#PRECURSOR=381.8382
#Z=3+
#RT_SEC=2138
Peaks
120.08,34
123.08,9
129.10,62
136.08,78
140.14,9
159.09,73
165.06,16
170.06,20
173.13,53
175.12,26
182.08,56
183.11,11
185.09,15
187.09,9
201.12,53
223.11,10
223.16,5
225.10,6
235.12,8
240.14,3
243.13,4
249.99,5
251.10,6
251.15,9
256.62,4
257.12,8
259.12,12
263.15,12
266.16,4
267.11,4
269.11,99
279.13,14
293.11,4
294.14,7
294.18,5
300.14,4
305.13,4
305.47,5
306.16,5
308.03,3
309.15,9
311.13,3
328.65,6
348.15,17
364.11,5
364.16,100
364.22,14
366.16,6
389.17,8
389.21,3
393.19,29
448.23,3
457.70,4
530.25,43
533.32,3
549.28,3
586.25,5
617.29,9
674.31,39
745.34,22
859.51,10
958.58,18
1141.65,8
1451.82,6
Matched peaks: {"175.12": "y1 +R", "306.16": "y2 +M", "393.19": "y3 +S", "530.25": "y4 +H", "617.29": "y5 +S", "309.15": "y5^2+", "674.31": "y6 +G", "745.34": "y7 +A", "256.62": "y4-H2O^2+", "300.14": "y5-H2O^2+", "328.65": "y6-H2O^2+", "457.70": "y8-NH3^2+", "185.09": "a2", "159.09": "Imm-W"}
Proposed peptides:
#1 [Gln->pyro-Glu]-QTWAGSHSMR (99%)
Precursor error: +0.0 ppm
Bond coverage: 7 of 9
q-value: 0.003
Organism: Homo sapiens
Measured neutral mass: 1142.493 Da

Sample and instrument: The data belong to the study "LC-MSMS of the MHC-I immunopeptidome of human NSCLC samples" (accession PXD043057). The sample under study is from Homo sapiens. Sample details: material: lung tumor tissue; clinical group: non-small cell lung carcinoma; extract: MHC class I immunoprecipitation (W6/32), eluted peptides. Protease: none. Instrument of acquisition: orbitrap.